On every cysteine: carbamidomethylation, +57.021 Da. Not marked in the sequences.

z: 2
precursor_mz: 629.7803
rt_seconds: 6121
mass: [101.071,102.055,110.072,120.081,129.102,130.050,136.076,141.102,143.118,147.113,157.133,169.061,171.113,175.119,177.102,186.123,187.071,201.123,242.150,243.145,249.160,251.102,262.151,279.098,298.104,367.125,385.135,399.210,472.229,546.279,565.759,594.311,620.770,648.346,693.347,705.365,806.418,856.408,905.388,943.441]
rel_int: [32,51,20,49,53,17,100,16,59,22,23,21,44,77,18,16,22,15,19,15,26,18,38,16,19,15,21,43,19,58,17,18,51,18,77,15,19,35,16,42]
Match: EGESYFFHSR
Reliability: confident
Modifications: none | Theoretical neutral mass: 1257.5415 Da | Mass error: +3.6 ppm | Intensity explained: 60% | Bonds covered: 8 of 9 | Observed mass: 1257.546 Da
Interpreted peaks: 102.055 -> a1, 110.072 -> imm(H), 120.081 -> imm(F), 136.076 -> imm(Y), 169.061 -> b2-H2O, 175.119 -> y1, 187.071 -> b2, 251.102 -> internal SY, 262.151 -> y2, 298.104 -> b3-H2O, 385.135 -> b4-H2O, 399.210 -> y3, 472.229 -> y7(2+), 546.279 -> y4, 620.770 -> prec-H2O(2+), 693.347 -> y5, 856.408 -> y6, 943.441 -> y7

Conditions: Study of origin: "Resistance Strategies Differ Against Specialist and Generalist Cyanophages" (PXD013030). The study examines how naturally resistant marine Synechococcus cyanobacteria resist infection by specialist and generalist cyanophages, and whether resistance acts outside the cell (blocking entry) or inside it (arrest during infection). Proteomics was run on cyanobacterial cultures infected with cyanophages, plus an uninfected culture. The sample: organism: Synechococcus; treatment: cyanophage infection. Digested with trypsin. The peptide ions were fragmented by HCD; the mass spectrometer was Q Exactive.